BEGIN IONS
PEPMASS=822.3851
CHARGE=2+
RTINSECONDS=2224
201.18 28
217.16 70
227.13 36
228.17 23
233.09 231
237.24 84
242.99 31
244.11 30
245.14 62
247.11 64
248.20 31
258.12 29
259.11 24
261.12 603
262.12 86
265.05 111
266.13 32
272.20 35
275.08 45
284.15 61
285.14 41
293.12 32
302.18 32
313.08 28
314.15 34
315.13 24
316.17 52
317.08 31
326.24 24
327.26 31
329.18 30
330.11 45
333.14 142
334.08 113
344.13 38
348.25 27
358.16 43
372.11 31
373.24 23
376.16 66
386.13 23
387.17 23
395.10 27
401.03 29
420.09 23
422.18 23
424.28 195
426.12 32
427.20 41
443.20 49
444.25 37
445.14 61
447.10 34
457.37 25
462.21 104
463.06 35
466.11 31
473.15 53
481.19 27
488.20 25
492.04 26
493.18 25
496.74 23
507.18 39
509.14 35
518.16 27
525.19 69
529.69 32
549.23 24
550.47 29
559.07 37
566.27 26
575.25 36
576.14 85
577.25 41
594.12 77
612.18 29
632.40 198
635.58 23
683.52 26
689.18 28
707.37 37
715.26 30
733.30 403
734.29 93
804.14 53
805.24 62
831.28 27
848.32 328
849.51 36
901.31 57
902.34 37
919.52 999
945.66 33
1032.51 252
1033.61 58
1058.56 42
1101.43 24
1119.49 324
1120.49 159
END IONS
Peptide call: MEYTSIADTGIEASR
Confidence: near certain, 99%
PTMs: none
Monoisotopic mass: 1642.7509 Da
Matched intensity: 61%
Backbone bonds with an ion: 11 of 14
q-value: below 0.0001
Taxon: Bacillus subtilis
Observed mass: 1642.756 Da
Residues whose order the peaks leave open: M1-E2, A13-R15
Identified fragments: 333.14 y(3), 462.21 y(4), 575.25 y(5), 632.40 y(6), 733.30 y(7), 848.32 y(8), 919.52 y(9), 1032.51 y(10), 1119.49 y(11), 261.12 b(2), 424.28 b(3), 525.19 b(4), 612.18 b(5), 245.14 y(2)-NH3, 316.17 y(3)-NH3, 242.99 b(2)-H2O, 507.18 b(4)-H2O, 594.12 b(5)-H2O, 707.37 b(6)-H2O, 233.09 a(2), 463.06 y(4) M+1, 734.29 y(7) M+1, 849.51 y(8) M+1, 1033.61 y(10) M+1, 1120.49 y(11) M+1

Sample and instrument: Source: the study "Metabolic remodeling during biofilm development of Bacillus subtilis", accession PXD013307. Origin (species): Bacillus subtilis subsp. subtilis NCIB 3610 = ATCC 6051 = DSM 10. The digesting enzyme was trypsin. Fragmentation technique: HCD. MS2 resolution: low (0.5 m/z tolerance).